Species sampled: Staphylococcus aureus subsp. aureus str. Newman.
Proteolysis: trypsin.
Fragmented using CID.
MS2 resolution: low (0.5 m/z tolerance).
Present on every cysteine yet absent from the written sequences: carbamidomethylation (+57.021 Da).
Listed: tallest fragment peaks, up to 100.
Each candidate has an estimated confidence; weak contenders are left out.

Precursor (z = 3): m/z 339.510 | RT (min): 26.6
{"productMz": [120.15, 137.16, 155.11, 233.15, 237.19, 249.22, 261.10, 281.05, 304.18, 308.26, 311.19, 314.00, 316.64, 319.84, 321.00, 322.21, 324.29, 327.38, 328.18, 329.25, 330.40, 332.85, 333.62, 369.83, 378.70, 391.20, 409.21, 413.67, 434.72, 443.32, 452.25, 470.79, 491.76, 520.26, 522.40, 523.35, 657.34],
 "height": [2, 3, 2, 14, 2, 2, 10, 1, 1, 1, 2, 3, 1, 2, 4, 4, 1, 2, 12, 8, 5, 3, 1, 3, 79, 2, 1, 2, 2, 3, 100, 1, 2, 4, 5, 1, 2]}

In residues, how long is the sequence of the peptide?
8 residues in total.

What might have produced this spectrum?
IFVHESER (prob. 99%)

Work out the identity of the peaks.
y4	520.26
y6²⁺	378.70
y7²⁺	452.25
b2	261.10
b5²⁺	314.00
y6-H2O²⁺	369.83
y7-H2O²⁺	443.32
a2	233.15

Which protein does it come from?
Conserved virulence factor B (cvfB, Q99U93), residues 184 to 191.

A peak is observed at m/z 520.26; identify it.
The peak at m/z 520.26 is assigned to y4, which represents the last 4 residues (ESER), charge 1+.

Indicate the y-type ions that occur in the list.
y4, y6 and y7.

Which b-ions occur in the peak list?
b2 and b5.